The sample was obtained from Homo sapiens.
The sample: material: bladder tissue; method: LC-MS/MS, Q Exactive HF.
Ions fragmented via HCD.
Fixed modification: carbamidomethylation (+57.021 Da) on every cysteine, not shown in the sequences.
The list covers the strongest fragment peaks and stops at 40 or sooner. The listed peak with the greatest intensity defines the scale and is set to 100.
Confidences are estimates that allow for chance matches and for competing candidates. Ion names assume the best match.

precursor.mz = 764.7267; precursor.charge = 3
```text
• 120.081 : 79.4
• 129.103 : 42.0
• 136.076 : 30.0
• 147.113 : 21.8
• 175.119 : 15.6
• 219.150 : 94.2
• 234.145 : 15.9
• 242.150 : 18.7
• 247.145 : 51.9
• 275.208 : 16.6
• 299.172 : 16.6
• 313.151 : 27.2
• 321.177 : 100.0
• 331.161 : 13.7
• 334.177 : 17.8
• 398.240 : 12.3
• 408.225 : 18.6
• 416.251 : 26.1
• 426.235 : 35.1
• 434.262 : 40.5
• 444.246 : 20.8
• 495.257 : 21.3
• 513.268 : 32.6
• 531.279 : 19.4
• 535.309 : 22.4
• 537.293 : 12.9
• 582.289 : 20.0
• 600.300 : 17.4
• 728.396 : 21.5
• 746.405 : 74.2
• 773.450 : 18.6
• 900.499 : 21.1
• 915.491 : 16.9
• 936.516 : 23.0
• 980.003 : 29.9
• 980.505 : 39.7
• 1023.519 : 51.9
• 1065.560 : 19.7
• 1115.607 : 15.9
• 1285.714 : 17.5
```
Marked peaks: 147.113 [y1 +K] | 275.208 [y2 +K] | 773.450 [y7] | 936.516 [y8 +Y] | 1065.560 [y9 +E] | 980.003 [y17++] | 1023.519 [y18++ +S] | 247.145 [b2 +VF] | 334.177 [b3 +S] | 129.103 [y1-H2O] | 219.150 [a2] | 120.081 [imm(F)] | 136.076 [imm(Y)] | 980.505 [y17++ M+1]
Candidate: VFSPDGHLFQVEYAQEAVKK
Confidence: 90%
PTMs: none; Molecular formula: C106H158N26O31; Monoisotopic mass: 2291.1586 Da; Intensity explained: 44%; Bond coverage: 7 of 19; Measured neutral mass: 2291.158 Da